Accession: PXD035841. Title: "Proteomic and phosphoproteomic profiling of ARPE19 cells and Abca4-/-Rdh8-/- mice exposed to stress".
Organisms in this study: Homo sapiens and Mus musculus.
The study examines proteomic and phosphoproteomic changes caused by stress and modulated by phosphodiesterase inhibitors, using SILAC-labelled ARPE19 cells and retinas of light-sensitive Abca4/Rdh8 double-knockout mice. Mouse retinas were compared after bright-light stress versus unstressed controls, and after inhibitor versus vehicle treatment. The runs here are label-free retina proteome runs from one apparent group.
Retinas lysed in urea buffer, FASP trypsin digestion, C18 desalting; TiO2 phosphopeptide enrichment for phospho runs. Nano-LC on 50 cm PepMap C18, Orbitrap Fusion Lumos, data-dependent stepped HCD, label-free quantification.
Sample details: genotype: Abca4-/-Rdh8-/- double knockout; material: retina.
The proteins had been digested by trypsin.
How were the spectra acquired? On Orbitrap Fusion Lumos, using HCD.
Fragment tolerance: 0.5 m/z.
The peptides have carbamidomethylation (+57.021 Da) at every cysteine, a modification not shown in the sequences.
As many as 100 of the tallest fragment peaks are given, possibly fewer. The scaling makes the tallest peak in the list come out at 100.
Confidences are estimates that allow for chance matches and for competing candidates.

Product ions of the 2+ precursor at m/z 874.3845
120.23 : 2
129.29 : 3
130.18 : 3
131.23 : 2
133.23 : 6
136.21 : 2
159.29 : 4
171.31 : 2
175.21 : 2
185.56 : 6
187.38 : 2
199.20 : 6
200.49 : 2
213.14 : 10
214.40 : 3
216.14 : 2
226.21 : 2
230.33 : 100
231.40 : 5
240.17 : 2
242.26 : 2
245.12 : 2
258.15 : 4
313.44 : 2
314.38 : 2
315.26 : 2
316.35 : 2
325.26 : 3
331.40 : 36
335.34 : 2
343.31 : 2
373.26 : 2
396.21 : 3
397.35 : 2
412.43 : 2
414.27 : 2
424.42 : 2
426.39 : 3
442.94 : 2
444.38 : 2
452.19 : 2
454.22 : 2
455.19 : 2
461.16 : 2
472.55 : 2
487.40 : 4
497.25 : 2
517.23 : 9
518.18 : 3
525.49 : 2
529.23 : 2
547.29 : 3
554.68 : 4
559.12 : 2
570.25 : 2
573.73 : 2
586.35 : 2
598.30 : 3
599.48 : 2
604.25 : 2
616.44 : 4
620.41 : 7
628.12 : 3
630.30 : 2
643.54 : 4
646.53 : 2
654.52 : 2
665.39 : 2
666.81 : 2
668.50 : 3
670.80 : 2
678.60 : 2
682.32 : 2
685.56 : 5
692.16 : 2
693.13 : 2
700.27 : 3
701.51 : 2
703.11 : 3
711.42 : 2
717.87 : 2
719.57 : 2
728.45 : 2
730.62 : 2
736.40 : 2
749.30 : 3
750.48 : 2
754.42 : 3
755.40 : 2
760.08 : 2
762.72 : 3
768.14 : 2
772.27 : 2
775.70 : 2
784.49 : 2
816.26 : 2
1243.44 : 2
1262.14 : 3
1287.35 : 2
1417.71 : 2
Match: SVGAEDGSSWEGVGVTPN - 0.90
Mods: none; Elemental formula: C73H110N20O30; Calculated mass: 1746.7697 Da; Intensity explained: 44%; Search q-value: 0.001; Precursor neutral mass: 1746.754 Da; Cleavage: one end was not made by the enzyme; Order not shown by the fragments: S1-G7, S8-E11, G12-V13, G14-V15
Marked peaks:
230.33 y2
331.40 y3
213.14 y2-NH3
133.23 y1
685.56 b8-H2O
487.40 y5
643.54 y7
616.44 b7
426.39 b5-H2O
314.38 y3-NH3